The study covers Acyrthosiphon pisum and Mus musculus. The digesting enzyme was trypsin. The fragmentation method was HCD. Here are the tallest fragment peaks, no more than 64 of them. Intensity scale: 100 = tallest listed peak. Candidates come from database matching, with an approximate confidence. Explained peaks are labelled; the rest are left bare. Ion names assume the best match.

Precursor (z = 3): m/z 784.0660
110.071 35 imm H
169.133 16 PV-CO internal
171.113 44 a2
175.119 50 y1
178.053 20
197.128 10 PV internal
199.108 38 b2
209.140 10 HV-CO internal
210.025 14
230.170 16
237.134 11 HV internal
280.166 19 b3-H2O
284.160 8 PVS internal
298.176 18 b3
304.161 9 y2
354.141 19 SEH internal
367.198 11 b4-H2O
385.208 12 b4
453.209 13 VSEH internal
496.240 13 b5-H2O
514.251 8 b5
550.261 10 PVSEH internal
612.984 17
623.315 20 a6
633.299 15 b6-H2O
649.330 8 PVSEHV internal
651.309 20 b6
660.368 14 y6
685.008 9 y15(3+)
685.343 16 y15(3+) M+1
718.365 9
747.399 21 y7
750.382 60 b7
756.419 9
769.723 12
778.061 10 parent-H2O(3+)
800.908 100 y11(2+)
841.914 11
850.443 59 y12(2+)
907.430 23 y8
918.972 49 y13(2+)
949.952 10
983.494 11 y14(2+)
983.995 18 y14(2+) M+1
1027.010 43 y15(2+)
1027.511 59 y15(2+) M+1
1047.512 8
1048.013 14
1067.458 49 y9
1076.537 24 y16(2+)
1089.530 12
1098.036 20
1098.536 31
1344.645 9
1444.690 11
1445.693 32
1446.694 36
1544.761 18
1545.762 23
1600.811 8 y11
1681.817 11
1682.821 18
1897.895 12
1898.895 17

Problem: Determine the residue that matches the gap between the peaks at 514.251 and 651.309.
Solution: Measured gap 137.058 versus residue mass 137.059: a match to histidine (H).

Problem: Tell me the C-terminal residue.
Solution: R (arginine).

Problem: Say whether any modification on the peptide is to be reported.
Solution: Yes, a TMTpro tag on K9, carbamidomethylation on C10 and carbamidomethylation on C11.

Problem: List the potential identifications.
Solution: TPVSEHVTK[TMTpro]C[Carbamidomethyl]C[Carbamidomethyl]SGSLVER
Est. probability: 99%
Lower-ranked matches: none in contention